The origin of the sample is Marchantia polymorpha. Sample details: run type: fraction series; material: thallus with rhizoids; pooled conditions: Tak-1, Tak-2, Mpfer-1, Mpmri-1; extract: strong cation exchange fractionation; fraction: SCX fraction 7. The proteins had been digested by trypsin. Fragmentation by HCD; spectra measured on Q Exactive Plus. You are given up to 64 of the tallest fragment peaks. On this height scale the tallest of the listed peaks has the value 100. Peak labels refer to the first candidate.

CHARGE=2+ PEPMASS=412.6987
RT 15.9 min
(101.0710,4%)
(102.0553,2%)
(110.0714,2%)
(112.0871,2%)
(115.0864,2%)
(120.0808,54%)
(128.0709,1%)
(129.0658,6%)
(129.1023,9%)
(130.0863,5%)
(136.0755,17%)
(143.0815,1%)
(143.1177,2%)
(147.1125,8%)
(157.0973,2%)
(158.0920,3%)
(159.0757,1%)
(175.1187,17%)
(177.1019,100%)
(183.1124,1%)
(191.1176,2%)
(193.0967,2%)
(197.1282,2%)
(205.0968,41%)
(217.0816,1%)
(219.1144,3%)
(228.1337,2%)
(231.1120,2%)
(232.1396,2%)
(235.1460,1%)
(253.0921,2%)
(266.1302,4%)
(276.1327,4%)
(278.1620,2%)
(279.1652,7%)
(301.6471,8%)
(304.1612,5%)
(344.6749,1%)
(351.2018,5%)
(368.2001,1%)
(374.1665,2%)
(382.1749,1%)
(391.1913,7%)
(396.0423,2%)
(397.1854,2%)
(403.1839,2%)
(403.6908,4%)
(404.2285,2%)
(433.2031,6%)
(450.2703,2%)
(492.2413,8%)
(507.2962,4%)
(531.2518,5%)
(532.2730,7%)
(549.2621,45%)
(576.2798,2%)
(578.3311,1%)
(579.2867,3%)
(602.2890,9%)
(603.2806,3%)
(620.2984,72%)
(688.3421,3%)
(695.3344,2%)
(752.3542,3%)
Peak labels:
mz,ion
101.0710,int. AG-CO
102.0553,immonium E
112.0871,immonium R-NH3
120.0808,immonium F
129.0658,int. AG
158.0920,y1-NH3
159.0757,int. GT
175.1187,y1
177.1019,a2
191.1176,int. FA-CO
205.0968,b2
217.0816,int. SE
219.1144,int. FA
266.1302,y5-H2O++
276.1327,b3
301.6471,y6-H2O++
304.1612,y2
374.1665,y3-NH3
391.1913,y3
403.6908,p-H2O++
492.2413,y4
531.2518,y5-H2O
549.2621,y5
602.2890,y6-H2O
620.2984,y6
Likeliest peptide: GFAGTSER 99%
Mods: none
Chemical formula: C34H53N11O13
Calculated monoisotopic mass: 823.3824 Da
Neutral mass: 823.383 Da
Order taken from the database: G1-F2